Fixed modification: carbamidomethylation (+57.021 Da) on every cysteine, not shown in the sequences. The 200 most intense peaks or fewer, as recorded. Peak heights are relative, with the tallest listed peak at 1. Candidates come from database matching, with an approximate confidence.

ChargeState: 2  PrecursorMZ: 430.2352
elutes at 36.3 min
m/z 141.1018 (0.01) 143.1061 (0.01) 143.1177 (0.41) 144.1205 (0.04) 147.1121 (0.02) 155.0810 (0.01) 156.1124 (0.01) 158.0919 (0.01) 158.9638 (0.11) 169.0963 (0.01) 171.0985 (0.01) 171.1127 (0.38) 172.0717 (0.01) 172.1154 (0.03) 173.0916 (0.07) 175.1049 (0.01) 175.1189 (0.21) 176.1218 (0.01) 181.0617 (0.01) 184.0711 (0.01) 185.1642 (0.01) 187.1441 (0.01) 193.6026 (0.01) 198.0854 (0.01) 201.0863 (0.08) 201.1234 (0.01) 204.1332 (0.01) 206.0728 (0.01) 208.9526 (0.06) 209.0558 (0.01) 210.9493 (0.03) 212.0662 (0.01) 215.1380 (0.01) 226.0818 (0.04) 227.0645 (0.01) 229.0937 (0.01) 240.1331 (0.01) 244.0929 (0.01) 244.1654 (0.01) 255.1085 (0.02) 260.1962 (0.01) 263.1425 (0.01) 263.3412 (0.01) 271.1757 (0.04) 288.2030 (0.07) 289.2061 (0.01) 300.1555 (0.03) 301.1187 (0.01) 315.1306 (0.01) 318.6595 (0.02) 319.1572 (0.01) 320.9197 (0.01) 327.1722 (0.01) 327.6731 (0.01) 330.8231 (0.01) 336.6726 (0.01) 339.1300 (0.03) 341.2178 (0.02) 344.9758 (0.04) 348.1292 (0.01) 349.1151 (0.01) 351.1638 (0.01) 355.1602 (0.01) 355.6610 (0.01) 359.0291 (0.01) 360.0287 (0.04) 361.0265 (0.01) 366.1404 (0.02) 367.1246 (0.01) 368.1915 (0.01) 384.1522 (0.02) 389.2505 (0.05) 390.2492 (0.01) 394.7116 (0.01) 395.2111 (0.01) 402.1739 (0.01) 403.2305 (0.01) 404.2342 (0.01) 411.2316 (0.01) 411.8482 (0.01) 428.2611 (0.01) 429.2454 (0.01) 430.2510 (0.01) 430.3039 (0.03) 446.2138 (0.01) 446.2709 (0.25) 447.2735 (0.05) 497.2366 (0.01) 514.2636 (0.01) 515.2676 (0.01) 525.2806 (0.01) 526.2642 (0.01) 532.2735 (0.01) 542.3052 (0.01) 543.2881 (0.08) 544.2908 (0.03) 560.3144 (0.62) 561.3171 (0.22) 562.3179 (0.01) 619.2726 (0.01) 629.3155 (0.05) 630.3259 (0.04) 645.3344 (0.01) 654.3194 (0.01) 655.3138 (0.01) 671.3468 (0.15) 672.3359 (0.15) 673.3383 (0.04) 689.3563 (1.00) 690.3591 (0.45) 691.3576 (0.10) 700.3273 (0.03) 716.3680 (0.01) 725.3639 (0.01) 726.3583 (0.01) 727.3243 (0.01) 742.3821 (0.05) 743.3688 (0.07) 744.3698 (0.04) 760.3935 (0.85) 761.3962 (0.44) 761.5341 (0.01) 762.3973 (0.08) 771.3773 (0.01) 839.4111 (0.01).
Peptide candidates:
- VAENGTIR (confident, 99%)
Error: -0.1 ppm
Protein's organism: Bdellovibrio bacteriovorus
Neutral mass: 858.456 Da
Assigned peaks: 143.1177 [a2], 144.1205 [a2 iso1], 158.0919 [y1-NH3], 171.1127 [b2], 172.0717 [internal-NG], 172.1154 [b2 iso1], 173.0916 [internal-AE-CO], 175.1189 [y1], 176.1218 [y1 iso1], 187.1441 [internal-TI-CO], 201.0863 [internal-AE], 215.1380 [internal-TI], 226.0818 [internal-EN-H2O], 244.0929 [internal-EN], 271.1757 [y2-NH3], 288.2030 [y2], 289.2061 [y2 iso1], 300.1555 [b3], 315.1306 [internal-AEN], 336.6726 [y6-NH3^2+], 389.2505 [y3], 428.2611 [y4-H2O], 446.2709 [y4], 447.2735 [y4 iso1], 542.3052 [y5-H2O], 543.2881 [y5-NH3], 544.2908 [y5-NH3 iso1], 560.3144 [y5], 561.3171 [y5 iso1], 562.3179 [y5 iso2], 671.3468 [y6-H2O], 672.3359 [y6-NH3], 673.3383 [y6-NH3 iso1], 689.3563 [y6], 690.3591 [y6 iso1], 691.3576 [y6 iso2], 742.3821 [y7-H2O], 743.3688 [y7-NH3], 744.3698 [y7-NH3 iso1], 760.3935 [y7], 761.3962 [y7 iso1], 762.3973 [y7 iso2]

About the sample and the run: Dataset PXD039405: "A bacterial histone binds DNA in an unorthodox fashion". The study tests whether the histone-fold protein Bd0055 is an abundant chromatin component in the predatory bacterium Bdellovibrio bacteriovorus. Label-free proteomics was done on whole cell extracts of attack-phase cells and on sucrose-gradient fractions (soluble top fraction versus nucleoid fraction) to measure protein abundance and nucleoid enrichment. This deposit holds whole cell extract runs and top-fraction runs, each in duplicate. Conditions of this sample: organism: Bdellovibrio bacteriovorus; material: cells; extract: whole cell extract; method: Q Exactive, HCD, 120 min gradient. The digest was prepared with trypsin. For these spectra the fragmentation method was HCD.